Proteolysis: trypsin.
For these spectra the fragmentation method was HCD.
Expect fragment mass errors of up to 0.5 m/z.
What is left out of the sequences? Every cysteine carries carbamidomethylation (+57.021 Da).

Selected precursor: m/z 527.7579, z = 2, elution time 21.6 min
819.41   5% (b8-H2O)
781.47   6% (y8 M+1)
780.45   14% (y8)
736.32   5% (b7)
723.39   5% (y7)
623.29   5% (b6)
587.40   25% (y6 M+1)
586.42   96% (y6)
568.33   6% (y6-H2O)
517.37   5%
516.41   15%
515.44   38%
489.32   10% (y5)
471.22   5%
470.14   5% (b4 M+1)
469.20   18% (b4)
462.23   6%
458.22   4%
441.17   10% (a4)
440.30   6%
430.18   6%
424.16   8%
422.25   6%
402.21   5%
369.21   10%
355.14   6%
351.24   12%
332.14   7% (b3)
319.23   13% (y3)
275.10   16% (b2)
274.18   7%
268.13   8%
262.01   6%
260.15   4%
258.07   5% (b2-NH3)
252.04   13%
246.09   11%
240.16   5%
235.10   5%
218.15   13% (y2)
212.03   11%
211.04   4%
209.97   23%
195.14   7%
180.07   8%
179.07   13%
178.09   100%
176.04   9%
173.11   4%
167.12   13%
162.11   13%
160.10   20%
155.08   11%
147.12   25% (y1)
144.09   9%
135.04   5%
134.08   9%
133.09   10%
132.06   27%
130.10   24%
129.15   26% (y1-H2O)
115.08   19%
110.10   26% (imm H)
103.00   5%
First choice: NCGHPGITAK
Match probability: 99%
Modified residues: only the fixed ones; Mass error: -1.2 ppm; Intensity explained: 39%; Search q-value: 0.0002; Precursor neutral mass: 1053.501 Da; Residues whose order the peaks leave open: N1-C2